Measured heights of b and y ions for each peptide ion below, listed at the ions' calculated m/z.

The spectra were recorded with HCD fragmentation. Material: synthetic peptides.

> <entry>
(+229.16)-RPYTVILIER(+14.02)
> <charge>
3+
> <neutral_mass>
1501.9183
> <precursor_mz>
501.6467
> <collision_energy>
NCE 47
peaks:
(189.135, 10000) [y1]; (193.639, 700) [b1²⁺]; (318.177, 1000) [y2]; (323.697, 300) [b3²⁺]; (374.221, 1899) [b4²⁺]; (386.271, 1100) [b1]
(423.755, 2900) [b5²⁺]; (431.261, 2100) [y3]; (480.297, 2600) [b6²⁺]; (536.839, 400) [b7²⁺]; (544.345, 3701) [y4]; (657.429, 2400) [y5]
(747.435, 700) [b4]; (756.498, 700) [y6]; (846.503, 1200) [b5]; (857.545, 600) [y7]; (959.588, 800) [b6]; (1117.662, 500) [y9]

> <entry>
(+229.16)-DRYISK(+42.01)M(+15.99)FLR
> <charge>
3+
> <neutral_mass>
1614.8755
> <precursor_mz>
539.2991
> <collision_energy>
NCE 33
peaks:
(175.119, 10000) [y1]; (251.153, 3301) [b2²⁺]; (288.203, 1300) [y2]; (345.197, 1600) [b1]; (432.742, 1000) [b5²⁺]; (435.271, 2600) [y3]
(517.795, 4800) [b6²⁺]; (582.307, 1899) [y4]; (591.313, 3799) [b7²⁺]; (664.847, 3000) [b8²⁺]; (721.389, 1700) [b9²⁺]; (752.412, 700) [y5]
(839.444, 1500) [y6]; (864.478, 1600) [b5]

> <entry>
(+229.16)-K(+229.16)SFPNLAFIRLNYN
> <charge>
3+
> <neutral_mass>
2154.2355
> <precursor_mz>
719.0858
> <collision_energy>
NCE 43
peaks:
(133.061, 700) [y1]; (294.218, 2000) [b1²⁺]; (296.124, 500) [y2]; (337.734, 5000) [b2²⁺]; (411.268, 6001) [b3²⁺]; (459.794, 600) [b4²⁺]
(516.816, 10000) [b5²⁺]; (573.358, 4600) [b6²⁺]; (587.428, 1801) [b1]; (608.876, 5498) [b7²⁺]; (674.460, 1300) [b2]; (679.352, 400) [y5]
(682.411, 1700) [b8²⁺]; (738.953, 500) [b9²⁺]; (792.436, 400) [y6]; (821.529, 1000) [b3]; (939.505, 1000) [y7]; (1010.542, 1700) [y8]
(1032.624, 600) [b5]; (1123.626, 800) [y9]; (1237.669, 600) [y10]; (1334.722, 900) [y11]; (1481.790, 200) [y12]

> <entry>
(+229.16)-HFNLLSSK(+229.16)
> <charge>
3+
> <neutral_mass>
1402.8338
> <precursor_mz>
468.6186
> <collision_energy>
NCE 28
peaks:
(257.652, 200) [b2²⁺]; (275.674, 200) [y3²⁺]; (314.674, 9199) [b3²⁺]; (367.229, 700) [b1]; (371.216, 5801) [b4²⁺]; (376.276, 1100) [y1]
(427.758, 300) [b5²⁺]; (463.308, 2700) [y2]; (471.274, 200) [b6²⁺]; (514.298, 700) [b2]; (550.340, 10000) [y3]; (628.340, 2500) [b3]
(663.424, 1899) [y4]; (741.424, 2200) [b4]; (776.508, 200) [y5]; (854.509, 200) [b5]